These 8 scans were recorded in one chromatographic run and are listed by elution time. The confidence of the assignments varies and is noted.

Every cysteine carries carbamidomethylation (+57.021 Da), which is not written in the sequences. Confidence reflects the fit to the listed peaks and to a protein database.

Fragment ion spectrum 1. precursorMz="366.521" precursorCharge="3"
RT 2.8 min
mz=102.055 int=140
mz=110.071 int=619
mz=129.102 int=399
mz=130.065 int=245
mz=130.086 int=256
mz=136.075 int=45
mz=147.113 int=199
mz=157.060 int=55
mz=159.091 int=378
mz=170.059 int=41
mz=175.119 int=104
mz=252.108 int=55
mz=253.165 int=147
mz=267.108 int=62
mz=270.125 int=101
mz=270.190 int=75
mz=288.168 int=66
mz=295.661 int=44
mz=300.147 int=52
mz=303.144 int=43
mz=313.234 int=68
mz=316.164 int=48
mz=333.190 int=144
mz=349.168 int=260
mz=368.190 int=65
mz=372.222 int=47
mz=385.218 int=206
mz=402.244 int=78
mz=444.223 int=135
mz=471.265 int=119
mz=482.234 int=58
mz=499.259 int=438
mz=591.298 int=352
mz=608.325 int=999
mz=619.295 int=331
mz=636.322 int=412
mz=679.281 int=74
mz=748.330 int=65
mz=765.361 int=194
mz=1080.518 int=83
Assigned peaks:
147.113 y1
333.190 y2
300.147 y4(2+)
270.190 b2
385.218 b3
499.259 b4
636.322 b5
765.361 b6
129.102 y1-H2O
130.086 y1-NH3
316.164 y2-NH3
444.223 y3-H2O
253.165 b2-NH3
368.190 b3-NH3
482.234 b4-NH3
619.295 b5-NH3
748.330 b6-NH3
471.265 a4
608.325 a5
252.108 internal NH
267.108 internal HE
102.055 E immonium
110.071 H immonium
159.091 W immonium
Candidate: LRDNHEWK, very strong

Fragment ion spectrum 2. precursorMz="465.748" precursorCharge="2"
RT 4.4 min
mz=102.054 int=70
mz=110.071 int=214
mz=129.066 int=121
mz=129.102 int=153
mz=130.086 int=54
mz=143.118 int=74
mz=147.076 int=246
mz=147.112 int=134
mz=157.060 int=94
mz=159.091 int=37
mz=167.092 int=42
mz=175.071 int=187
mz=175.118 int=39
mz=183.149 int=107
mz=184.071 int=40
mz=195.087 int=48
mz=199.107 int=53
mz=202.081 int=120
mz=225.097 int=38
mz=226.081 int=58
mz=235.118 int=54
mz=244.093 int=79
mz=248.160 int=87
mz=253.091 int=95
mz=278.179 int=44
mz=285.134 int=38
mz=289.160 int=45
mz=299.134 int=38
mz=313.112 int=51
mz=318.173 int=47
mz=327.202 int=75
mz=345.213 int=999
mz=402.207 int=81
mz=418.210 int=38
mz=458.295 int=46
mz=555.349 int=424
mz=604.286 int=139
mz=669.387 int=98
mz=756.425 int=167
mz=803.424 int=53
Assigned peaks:
147.112 y1
248.160 y2
345.213 y3
458.295 y4
555.349 y5
278.179 y5(2+)
669.387 y6
756.425 y7
175.071 b2
129.102 y1-H2O
130.086 y1-NH3
327.202 y3-H2O
157.060 b2-H2O
244.093 b3-H2O
147.076 a2
184.071 internal SN-H2O
199.107 internal PT
202.081 internal SN
299.134 internal SNP
Candidate: SSSNPIPTK, very strong

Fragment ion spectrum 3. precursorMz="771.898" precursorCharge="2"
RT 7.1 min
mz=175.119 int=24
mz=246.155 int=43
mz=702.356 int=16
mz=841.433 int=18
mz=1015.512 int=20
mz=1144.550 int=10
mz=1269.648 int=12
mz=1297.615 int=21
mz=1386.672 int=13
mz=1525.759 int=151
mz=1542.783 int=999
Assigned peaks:
175.119 y1
246.155 y2
702.356 y7
1015.512 y10
1144.550 y11
1386.672 y13
841.433 b7
1297.615 b12
1542.783 precursor
Candidate: RLEEALEAAQGEAR, strong

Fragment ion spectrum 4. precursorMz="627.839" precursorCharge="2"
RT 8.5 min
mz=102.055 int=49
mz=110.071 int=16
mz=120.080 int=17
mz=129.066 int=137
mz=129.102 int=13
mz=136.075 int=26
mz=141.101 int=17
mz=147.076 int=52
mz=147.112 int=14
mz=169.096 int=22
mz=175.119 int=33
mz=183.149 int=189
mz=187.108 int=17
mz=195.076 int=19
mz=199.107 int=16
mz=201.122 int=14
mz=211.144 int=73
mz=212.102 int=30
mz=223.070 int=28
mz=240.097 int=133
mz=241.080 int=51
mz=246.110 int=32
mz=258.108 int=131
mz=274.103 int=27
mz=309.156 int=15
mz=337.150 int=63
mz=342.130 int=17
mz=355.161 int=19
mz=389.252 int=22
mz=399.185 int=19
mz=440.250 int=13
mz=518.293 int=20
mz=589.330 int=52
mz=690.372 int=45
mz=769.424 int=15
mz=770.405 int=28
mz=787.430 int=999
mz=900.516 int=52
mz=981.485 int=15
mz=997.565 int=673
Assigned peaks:
175.119 y1
389.252 y3
518.293 y4
589.330 y5
690.372 y6
787.430 y7
900.516 y8
997.565 y9
258.108 b2
355.161 b3
769.424 y7-H2O
770.405 y7-NH3
240.097 b2-H2O
241.080 b2-NH3
337.150 b3-H2O
102.055 a1
183.149 internal PL-CO
199.107 internal PT
211.144 internal PL
399.185 internal PTAE
Candidate: EQPLPTAEITR, very strong

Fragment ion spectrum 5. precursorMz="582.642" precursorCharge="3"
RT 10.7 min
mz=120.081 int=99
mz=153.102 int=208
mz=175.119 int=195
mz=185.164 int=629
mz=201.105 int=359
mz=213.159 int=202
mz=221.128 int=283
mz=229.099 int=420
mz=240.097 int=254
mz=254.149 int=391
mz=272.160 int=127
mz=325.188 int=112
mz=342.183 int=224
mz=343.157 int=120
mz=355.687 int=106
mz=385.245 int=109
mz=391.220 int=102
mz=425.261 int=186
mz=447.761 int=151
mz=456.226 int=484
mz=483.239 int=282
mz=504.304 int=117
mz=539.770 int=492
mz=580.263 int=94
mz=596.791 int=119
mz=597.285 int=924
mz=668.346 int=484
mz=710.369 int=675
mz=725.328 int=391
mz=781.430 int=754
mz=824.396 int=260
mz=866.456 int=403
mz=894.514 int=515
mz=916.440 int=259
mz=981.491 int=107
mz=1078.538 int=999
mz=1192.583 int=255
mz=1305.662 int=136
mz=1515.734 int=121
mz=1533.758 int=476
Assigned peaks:
175.119 y1
483.239 y4
597.285 y5
710.369 y6
355.687 y6(2+)
866.456 y8
981.491 y9
1078.538 y10
539.770 y10(2+)
1192.583 y11
596.791 y11(2+)
1305.662 y12
1533.758 y14
213.159 b2
580.263 y5-NH3
1515.734 y14-H2O
185.164 a2
201.105 internal PM-CO
229.099 internal PM
325.188 internal LNP
342.183 internal PML
456.226 internal PMLN
Candidate: IVPMLNPDGVINGNHR, very strong

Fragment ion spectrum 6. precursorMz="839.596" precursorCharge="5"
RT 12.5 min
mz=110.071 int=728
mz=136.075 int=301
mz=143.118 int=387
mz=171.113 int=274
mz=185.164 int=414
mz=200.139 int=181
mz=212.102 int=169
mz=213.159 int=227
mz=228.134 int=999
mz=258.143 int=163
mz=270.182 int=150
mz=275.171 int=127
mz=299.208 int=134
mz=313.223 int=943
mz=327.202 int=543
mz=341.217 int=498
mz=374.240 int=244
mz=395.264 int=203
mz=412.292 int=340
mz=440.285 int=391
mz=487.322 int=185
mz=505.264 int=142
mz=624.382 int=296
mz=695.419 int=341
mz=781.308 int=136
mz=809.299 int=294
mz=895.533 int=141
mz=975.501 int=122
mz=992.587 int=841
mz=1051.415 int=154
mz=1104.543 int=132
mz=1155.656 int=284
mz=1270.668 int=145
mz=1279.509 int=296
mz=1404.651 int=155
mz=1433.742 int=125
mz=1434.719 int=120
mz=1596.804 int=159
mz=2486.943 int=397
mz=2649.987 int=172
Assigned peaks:
275.171 y2
374.240 y3
487.322 y4
624.382 y5
695.419 y6
895.533 y8
992.587 y9
1155.656 y10
1270.668 y11
1433.742 y12
1596.804 y13
171.113 b2
228.134 b3
341.217 b4
440.285 b5
258.143 y2-NH3
143.118 a2
200.139 a3
313.223 a4
412.292 a5
185.164 internal IV-CO
212.102 internal PN
213.159 internal IV
270.182 internal GIV
327.202 internal GGIV
110.071 H immonium
136.075 Y immonium
Candidate: LGGIVLPNDGQCHLENNM(ox)YTMSHYYDYPSIAHLVQK, weak; alternatively LGGIVLPNDGQCHLENNMYTM(ox)SHYYDYPSIAHLVQK, weak

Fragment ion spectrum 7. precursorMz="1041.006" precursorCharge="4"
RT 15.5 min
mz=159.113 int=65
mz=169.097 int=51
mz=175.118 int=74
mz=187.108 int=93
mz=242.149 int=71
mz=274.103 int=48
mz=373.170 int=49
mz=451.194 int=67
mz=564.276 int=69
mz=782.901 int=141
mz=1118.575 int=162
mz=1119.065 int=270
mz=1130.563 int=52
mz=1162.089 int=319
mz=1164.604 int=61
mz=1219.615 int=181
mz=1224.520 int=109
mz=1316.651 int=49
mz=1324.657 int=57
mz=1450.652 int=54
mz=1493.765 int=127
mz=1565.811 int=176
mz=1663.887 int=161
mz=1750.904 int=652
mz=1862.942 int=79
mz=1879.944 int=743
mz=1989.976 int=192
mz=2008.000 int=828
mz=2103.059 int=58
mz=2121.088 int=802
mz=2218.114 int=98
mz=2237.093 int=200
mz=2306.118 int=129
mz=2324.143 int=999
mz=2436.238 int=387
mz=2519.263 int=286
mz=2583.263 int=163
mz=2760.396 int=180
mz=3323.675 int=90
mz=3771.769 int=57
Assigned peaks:
175.118 y1
1493.765 y13
782.901 y14(2+)
1663.887 y15
1750.904 y16
1879.944 y17
2008.000 y18
2121.088 y19
1118.575 y20(2+)
1162.089 y21(2+)
2436.238 y22
2583.263 y23
187.108 b2
373.170 b4
1224.520 b12
1450.652 b14
1862.942 y17-NH3
1989.976 y18-H2O
2103.059 y19-H2O
2218.114 y20-H2O
2306.118 y21-NH3
2519.263 y23-CH4SO
2760.396 y25-CH4SO
3323.675 y30-CH4SO
3771.769 y34-NH3
169.097 b2-H2O
159.113 a2
242.149 internal LQ
274.103 internal SAD
451.194 internal PTHD
564.276 internal PTHDI
Candidate: VSADGSQEPTHDILQM(ox)LSDLQESVASSRPQEVSAYLTR, strong

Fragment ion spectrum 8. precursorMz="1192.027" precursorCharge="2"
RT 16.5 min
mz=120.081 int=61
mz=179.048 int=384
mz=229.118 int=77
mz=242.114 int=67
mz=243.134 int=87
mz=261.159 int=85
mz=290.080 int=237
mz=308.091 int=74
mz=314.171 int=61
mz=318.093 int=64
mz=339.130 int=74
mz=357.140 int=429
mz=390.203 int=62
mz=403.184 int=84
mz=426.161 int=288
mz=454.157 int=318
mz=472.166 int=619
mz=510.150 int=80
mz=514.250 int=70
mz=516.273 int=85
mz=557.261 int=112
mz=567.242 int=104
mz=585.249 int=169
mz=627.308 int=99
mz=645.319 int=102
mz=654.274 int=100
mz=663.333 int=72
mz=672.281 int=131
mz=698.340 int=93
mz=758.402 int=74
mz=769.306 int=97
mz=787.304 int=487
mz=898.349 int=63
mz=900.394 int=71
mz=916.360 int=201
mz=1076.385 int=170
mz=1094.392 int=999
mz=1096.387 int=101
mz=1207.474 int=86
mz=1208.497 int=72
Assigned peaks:
179.048 y1
308.091 y2
510.150 y4
1094.392 y10
1207.474 y11
261.159 b2
663.333 b6
290.080 y2-H2O
1076.385 y10-H2O
645.319 b6-H2O
758.402 b7-H2O
242.114 internal PGS
314.171 internal LEA
318.093 internal SDD
357.140 internal PGSD
403.184 internal SSVE
472.166 internal PGSDD
585.249 internal PGSDDL
120.081 F immonium
Candidate: FLSSVELEAAELPGSDDLSDEC, strong

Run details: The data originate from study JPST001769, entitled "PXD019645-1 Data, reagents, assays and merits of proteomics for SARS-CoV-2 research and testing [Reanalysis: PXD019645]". The data also served to build spectral libraries for DIA and PRM assays of SARS-CoV-2 proteins. The proteins underwent trypsin digestion. Measured on Orbitrap Fusion Lumos.